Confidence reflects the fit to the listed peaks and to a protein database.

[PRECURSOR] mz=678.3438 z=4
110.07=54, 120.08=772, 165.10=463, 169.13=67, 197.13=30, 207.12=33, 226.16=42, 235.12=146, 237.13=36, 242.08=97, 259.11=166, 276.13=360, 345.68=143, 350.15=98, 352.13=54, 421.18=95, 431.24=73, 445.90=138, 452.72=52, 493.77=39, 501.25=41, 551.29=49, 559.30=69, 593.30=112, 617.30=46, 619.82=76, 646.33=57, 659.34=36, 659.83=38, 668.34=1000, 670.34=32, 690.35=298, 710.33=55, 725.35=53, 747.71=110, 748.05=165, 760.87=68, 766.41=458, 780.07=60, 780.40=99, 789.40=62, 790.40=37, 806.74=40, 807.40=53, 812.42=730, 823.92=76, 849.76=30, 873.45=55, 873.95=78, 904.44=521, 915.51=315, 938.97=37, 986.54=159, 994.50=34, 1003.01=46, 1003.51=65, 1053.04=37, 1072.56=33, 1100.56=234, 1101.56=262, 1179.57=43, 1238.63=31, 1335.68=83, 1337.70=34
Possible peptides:
1) FQPPHVQMVDPVPHDAPKPPGYTR, 0.99
PTMs: none; Elemental formula: C124H184N34O33S; Monoisotopic mass: 2709.3486 Da; Precursor mass error: -0.9 ppm; Bonds covered: 15 of 23; Organism: Homo sapiens; Precursor neutral mass: 2709.346 Da; Residues whose order the peaks leave open: F1-Q2, H5-V6, P11-V12, P17-K18, P20-R24
Assigned peaks:
110.07=54 imm(H), 120.08=772 imm(F), 165.10=463 unknown, 169.13=67 internal PV-28, 197.13=30 internal PV, 207.12=33 internal PH-28, 226.16=42 internal PK, 235.12=146 internal PH, 237.13=36 internal HV, 242.08=97 unknown, 259.11=166 b(2)-17, 276.13=360 b(2), 345.68=143 y(6)^2, 350.15=98 internal PHD, 352.13=54 unknown, 421.18=95 internal PHDA, 431.24=73 internal PPHV, 445.90=138 y(12)^3, 452.72=52 unknown, 493.77=39 y(9)^2, 501.25=41 unknown, 551.29=49 y(10)^2, 559.30=69 internal PPHVQ, 593.30=112 y(5), 617.30=46 internal PVPHDA, 619.82=76 y(11)^2, 646.33=57 internal PHDAPK, 659.34=36 y(12)-18^2, 659.83=38 y(12)-17^2, 668.34=1000 y(12)^2, 670.34=32 unknown, 690.35=298 y(6), 710.33=55 unknown, 725.35=53 unknown, 747.71=110 y(20)^3, 748.05=165 y(20)^3+i, 760.87=68 unknown, 766.41=458 y(14)^2, 780.07=60 y(21)^3, 780.40=99 y(21)^3+i, 789.40=62 unknown, 790.40=37 unknown, 806.74=40 unknown, 807.40=53 unknown, 812.42=730 unknown, 823.92=76 y(15)^2, 849.76=30 unknown, 873.45=55 y(16)^2, 873.95=78 y(16)^2+i, 904.44=521 unknown, 915.51=315 y(8), 938.97=37 y(17)^2, 986.54=159 y(9), 994.50=34 y(18)-17^2, 1003.01=46 y(18)^2, 1003.51=65 y(18)^2+i, 1053.04=37 unknown, 1072.56=33 unknown, 1100.56=234 unknown, 1101.56=262 y(10), 1179.57=43 b(10), 1238.63=31 y(11), 1335.68=83 y(12), 1337.70=34 unknown

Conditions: Sample from Homo sapiens. Cleaved with trypsin. For these spectra the fragmentation method was HCD.